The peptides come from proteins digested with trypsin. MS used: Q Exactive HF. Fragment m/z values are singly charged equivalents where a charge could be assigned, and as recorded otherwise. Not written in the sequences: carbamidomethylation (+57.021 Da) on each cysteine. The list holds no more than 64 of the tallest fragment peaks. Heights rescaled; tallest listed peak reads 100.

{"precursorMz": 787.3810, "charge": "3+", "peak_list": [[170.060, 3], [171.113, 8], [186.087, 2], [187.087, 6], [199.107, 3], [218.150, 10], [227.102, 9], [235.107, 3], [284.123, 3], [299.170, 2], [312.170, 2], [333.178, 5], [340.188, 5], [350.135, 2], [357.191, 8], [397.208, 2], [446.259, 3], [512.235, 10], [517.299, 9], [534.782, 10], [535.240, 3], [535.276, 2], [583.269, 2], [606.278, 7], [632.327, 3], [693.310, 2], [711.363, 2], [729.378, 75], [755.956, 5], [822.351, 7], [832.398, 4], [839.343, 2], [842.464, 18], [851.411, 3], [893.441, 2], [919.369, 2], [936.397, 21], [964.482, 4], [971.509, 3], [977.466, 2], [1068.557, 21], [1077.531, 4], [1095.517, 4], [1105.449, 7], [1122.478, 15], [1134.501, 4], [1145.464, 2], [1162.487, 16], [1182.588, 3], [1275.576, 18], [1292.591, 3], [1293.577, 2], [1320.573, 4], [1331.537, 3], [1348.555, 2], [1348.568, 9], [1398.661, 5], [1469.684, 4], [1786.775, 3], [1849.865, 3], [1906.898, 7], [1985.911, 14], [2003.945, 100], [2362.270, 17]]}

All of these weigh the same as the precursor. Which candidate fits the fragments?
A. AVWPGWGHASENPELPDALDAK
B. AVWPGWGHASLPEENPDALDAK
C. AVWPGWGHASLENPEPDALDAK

A: AVWPGWGHASENPELPDALDAK. b and y ions matched to peaks: 20 for A, 15 for B and 15 for C.

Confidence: 99%
Interpreted peaks: {"b2": 171.113, "PE-CO internal": 199.107, "y2": 218.150, "PE internal": 227.102, "PDA internal": 284.123, "y3": 333.178, "PEL internal": 340.188, "b3": 357.191, "LPDA internal": 397.208, "y4": 446.259, "PDALD internal": 512.235, "y5": 517.299, "y10²⁺": 534.782, "PGWGH internal": 535.240, "PDALDA internal": 583.269, "PGWGHA internal": 606.278, "y6": 632.327, "y7-H2O": 711.363, "y7": 729.378, "y16²⁺": 832.398, "y8": 842.464, "y9": 971.509, "y10": 1068.557, "y20²⁺": 1095.517, "y11": 1182.588, "b12": 1292.591, "y13": 1398.661, "y17": 1849.865, "y18": 1906.898, "y19-H2O": 1985.911, "y19": 2003.945}